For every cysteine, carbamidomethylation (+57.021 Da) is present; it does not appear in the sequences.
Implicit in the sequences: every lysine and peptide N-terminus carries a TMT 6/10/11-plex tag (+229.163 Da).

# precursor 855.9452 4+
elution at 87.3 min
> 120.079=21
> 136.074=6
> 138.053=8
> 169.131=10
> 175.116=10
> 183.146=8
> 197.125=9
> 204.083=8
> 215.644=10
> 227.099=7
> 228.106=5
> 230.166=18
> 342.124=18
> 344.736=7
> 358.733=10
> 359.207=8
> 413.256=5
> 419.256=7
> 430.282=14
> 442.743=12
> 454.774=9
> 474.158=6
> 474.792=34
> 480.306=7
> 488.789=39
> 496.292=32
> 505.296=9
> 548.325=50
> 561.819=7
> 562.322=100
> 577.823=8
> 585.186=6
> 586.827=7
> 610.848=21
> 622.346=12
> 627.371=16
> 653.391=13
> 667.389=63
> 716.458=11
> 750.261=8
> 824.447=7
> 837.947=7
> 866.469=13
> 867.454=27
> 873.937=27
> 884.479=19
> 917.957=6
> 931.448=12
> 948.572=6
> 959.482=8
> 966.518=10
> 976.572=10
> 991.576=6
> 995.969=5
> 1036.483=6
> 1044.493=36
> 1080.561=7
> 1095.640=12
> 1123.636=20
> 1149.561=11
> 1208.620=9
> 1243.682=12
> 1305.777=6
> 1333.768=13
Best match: EKPYFPIPEDCTFIQNVPLEDRVR 0.99
Mods: only the fixed ones; Elemental formula: C150[13C]8H244N36[15N]2O44S; Calculated monoisotopic mass: 3419.7953 Da; Explained intensity: 69%; Bonds covered: 13 of 23; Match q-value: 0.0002; Protein: Heterogeneous nuclear ribonucleoprotein U (Hnrnpu, Q8VEK3); Protein positions: 439-462; Species: Mus musculus; Measured neutral mass: 3419.752 Da; Stretches of unproven order: P3-Y4, T12-V17, P18-D21, R22-V23
Marked peaks: y1 at 175.116, y3 at 430.282, y3²⁺ at 215.644, y7 at 884.479, y7²⁺ at 442.743, y14²⁺ at 873.937, y15²⁺ at 931.448, y16²⁺ at 995.969, y17²⁺ at 1044.493, y19²⁺ at 1149.561, b1 at 359.207, b2 at 716.458, b2²⁺ at 358.733, b4 at 976.572, b4²⁺ at 488.789, b5 at 1123.636, b5²⁺ at 562.322, b6²⁺ at 610.848, b7 at 1333.768, b7²⁺ at 667.389, b10²⁺ at 837.947, b11²⁺ at 917.957, y3-NH3 at 413.256, y7-H2O at 866.469, y7-NH3 at 867.454, y8-NH3 at 966.518, y9-NH3 at 1080.561, y10-NH3 at 1208.620, b12-H2O²⁺ at 959.482, a4 at 948.572, a5 at 1095.640, a7 at 1305.777, internal VP-CO at 169.131, internal VP at 197.125, internal PE at 227.099, internal PED at 342.124, internal PEDCTF at 750.261, immonium F at 120.079, immonium Y at 136.074, intact tag at 230.166

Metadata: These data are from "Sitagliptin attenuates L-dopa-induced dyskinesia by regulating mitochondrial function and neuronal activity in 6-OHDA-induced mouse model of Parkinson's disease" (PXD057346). Organism of origin: Mus musculus. The sample: run type: fraction series; material: striatum; mixed conditions: vehicle + L-dopa and sitagliptin + L-dopa; fraction: fraction 03. Proteolysis: trypsin. Note that the data were acquired on Orbitrap Exploris 240 with HCD fragmentation.